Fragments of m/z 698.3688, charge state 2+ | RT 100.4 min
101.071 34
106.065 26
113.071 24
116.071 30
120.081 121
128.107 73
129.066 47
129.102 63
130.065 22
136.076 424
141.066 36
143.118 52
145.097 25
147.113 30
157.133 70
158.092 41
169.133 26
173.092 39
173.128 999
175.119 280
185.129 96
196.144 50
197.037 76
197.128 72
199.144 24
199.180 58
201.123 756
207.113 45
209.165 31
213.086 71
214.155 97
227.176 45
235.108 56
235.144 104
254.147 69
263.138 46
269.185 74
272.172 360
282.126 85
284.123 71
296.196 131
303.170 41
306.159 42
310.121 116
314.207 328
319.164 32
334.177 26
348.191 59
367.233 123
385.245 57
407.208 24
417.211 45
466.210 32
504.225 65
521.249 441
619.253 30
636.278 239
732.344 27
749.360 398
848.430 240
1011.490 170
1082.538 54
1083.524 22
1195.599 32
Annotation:
m/z 136.076: Y immonium
m/z 157.133: int. LA-CO
m/z 158.092: y1-NH3+
m/z 173.128: a2+
m/z 175.119: y1+
m/z 185.129: int. LA
m/z 199.180: int. IL-CO
m/z 201.123: b2+
m/z 207.113: int. AY-CO
m/z 227.176: int. IL
m/z 235.108: int. AY
m/z 235.144: int. YV-CO
m/z 263.138: int. YV
m/z 296.196: b3-H2O+
m/z 306.159: y2+
m/z 314.207: b3+
m/z 334.177: int. AYV
m/z 348.191: int. LAY
m/z 367.233: b4-H2O+
m/z 385.245: b4+
m/z 407.208: y3+
m/z 504.225: y4-NH3+
m/z 521.249: y4+
m/z 619.253: y5-NH3+
m/z 636.278: y5+
m/z 749.360: y6+
m/z 848.430: y7+
m/z 1011.490: y8+
m/z 1082.538: y9+
Likeliest peptide: SILAYVLDNTMR (0.99)
Formula: C61H102N16O19S
Theoretical neutral mass: 1394.7228 Da
Precursor mass error: +0.2 ppm
Backbone bonds with an ion: 10 of 11
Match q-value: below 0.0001
Neutral mass: 1394.723 Da

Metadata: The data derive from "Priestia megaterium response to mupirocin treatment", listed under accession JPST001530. The sample originates from Priestia megaterium NBRC 15308 = ATCC 14581. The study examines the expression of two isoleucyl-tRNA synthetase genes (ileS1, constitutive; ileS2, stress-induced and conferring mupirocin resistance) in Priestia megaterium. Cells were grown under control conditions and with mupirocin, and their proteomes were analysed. Sample details: strain: NBRC 15308 (ATCC 14581). Proteins were digested with trypsin. Spectra from Q Exactive.